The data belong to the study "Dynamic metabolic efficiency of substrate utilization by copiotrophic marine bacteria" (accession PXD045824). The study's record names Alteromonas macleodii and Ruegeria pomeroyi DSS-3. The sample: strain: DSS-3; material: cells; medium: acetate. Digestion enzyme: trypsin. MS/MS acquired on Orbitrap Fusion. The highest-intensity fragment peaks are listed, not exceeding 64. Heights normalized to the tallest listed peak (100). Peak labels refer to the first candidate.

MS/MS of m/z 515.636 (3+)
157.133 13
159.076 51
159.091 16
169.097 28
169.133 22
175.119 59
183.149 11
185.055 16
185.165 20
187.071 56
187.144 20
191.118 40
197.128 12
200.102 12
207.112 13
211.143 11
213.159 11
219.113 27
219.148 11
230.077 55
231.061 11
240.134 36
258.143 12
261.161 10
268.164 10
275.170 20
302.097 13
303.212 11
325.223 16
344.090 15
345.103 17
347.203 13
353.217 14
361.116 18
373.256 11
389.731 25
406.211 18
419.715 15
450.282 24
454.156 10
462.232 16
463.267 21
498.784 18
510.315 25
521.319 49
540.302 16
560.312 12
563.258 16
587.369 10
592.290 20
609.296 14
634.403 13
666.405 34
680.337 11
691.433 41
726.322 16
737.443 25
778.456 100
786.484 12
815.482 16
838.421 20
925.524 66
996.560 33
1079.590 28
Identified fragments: 175.12 = y1 | 373.26 = y3 | 510.32 = y4 | 666.41 = y6 | 737.44 = y7 | 1079.59 = y11 | 540.30 = y11++ | 211.14 = b2 | 353.22 = b4 | 183.15 = a2 | 325.22 = a4
Putative peptide: LPAAIGGDLAGVHVVR
Assignment confidence: 99%
Molecular formula: C69H117N21O19; Calculated mass: 1543.8835 Da; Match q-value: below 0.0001; Protein match: Pyridine nucleotide-disulfide oxidoreductase family protein (SPO3737, Q5LM27); Position in protein: 113-128; Protein's organism: Ruegeria pomeroyi; Neutral mass: 1543.886 Da; Order not fixed by the main ion series: L1-P2, G6-L9, G11-V12